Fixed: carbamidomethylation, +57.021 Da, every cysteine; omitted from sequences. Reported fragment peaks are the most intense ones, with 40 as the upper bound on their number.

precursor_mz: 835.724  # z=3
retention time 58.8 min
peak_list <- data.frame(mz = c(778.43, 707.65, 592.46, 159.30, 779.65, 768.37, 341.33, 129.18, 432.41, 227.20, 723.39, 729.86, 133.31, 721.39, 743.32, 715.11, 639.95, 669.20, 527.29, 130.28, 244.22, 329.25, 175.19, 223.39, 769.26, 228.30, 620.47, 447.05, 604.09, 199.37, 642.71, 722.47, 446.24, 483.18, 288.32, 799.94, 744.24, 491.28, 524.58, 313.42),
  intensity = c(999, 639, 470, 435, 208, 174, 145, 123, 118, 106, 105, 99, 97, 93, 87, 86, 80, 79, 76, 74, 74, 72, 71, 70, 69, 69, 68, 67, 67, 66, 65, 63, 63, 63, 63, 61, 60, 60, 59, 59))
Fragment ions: 175.19 (y1+ +R), 288.32 (y2+ +L), 432.41 (y4+ +GS), 592.46 (y5+ +C), 707.65 (y6+ +D), 778.43 (y7+ +A), 329.25 (b3+ +KLS), 768.37 (b7+), 715.11 (b14++), 159.30 (immonium W), 769.26 (b7+ 13C)
Top hit: KLSPENVAGACEDGWLADCGSLR [high, 99%]
Chemical formula: C104H165N31O37S2
Theoretical neutral mass: 2504.1424 Da
Share of listed intensity explained: 57%
Bond coverage: 9 of 22
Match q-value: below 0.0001
Order not fixed by the main ion series: K1-S3, P4-V7, A8-G14, W15-L16, G20-S21

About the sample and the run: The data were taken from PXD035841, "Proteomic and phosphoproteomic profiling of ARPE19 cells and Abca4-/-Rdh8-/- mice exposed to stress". Species listed for the study: Homo sapiens and Mus musculus. Proteolysis was carried out with trypsin. Spectra from Orbitrap Fusion Lumos, fragmentation method HCD. Fragment tolerance: 0.5 m/z.